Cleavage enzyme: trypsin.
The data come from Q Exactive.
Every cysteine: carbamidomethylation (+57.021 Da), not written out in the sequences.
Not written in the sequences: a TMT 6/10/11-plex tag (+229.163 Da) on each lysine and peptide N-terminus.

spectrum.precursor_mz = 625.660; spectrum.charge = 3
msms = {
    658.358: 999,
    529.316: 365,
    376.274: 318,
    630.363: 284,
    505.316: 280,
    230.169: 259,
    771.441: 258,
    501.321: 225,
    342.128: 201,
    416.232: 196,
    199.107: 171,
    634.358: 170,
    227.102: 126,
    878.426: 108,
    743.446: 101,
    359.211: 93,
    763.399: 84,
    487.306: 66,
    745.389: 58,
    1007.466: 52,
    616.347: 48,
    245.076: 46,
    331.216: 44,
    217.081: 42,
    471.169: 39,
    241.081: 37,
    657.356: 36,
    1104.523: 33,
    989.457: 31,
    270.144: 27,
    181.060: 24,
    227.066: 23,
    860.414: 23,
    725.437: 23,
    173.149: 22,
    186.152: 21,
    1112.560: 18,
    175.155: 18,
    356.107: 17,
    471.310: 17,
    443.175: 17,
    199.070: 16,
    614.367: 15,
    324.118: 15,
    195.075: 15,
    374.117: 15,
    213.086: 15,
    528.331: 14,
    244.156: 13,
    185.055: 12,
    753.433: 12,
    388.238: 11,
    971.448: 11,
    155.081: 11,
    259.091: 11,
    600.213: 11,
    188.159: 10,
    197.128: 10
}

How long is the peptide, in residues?
12 residues in total.

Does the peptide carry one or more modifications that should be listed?
Modifications to report: none.

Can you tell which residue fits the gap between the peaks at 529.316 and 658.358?
Gap: 129.042 | Match: glutamate (E) | Residue mass: 129.043

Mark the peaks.
376.274: y1; 505.316: y2; 634.358: y3; 763.399: y4; 878.426: y5; 1007.466: y6; 1104.523: y7; 359.211: b1; 416.232: b2; 529.316: b3; 658.358: b4; 771.441: b5; 1112.560: b8; 487.306: y2-H2O; 244.156: y2-H2O++; 616.347: y3-H2O; 745.389: y4-H2O; 860.414: y5-H2O; 989.457: y6-H2O; 753.433: b5-H2O; 331.216: a1; 388.238: a2; 501.321: a3; 630.363: a4; 743.446: a5; 199.107: internal PE-CO; 217.081: internal ED-CO; 227.066: internal ED-H2O; 227.102: internal PE; 241.081: internal EE-H2O; 245.076: internal ED; 259.091: internal EE; 324.118: internal PED-H2O; 342.128: internal PED; 356.107: internal EDE-H2O; 374.117: internal EDE; 471.169: internal PEDE; 600.213: internal PEDEE; 230.169: whole tag

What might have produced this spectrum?
EGLELPEDEEEK (confidence 99%)

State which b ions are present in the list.
b1, b2, b3, b4, b5 and b8.

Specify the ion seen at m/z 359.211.
At m/z 359.211 the ion is b1, which denotes the first residue (E), charge 1+.